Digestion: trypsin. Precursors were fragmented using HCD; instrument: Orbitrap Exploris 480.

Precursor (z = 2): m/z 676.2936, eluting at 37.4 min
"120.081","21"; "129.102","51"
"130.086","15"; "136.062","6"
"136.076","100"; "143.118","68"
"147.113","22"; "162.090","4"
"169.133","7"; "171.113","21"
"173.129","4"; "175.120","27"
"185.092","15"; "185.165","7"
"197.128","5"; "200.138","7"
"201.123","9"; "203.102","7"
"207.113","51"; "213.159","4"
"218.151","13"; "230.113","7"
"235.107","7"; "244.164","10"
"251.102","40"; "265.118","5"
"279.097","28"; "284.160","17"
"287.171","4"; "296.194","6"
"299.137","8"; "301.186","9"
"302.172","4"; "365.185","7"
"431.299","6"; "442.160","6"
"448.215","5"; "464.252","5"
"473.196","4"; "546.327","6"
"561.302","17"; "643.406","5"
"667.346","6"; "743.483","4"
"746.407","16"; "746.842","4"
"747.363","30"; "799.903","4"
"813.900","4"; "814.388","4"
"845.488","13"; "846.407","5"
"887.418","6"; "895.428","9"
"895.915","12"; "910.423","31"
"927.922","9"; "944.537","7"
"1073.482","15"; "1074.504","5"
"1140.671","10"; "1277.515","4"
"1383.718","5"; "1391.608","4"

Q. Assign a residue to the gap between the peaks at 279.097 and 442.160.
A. That is a gap of 163.063, so it matches tyrosine (Y) (residue mass 163.063).

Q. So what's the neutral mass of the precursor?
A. That works out to 1350.573 Da: (m/z − 1.00728) × 2.

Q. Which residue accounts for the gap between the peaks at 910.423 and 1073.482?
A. The step is 163.059; tyrosine (Y) has residue mass 163.063 and matches it.

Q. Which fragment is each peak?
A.
* 175.120 = y1
* 448.215 = y4
* 561.302 = y5
* 747.363 = y7
* 910.423 = y8
* 1073.482 = y9
* 279.097 = b2
* 442.160 = b3
* 365.185 = y7-H2O++
* 251.102 = a2
* 136.076 = immonium Y

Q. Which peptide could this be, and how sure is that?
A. DYYYADLGSER
ID confidence: 99%
Probable second peptide in the scan: TTVITQGADPVVVAEDGKVK, charge 3, m/z 676.37; its peaks: y1 147.113, b2 203.102, b3 302.172, y4 431.299, y5 546.327, y7 746.407, y9 944.537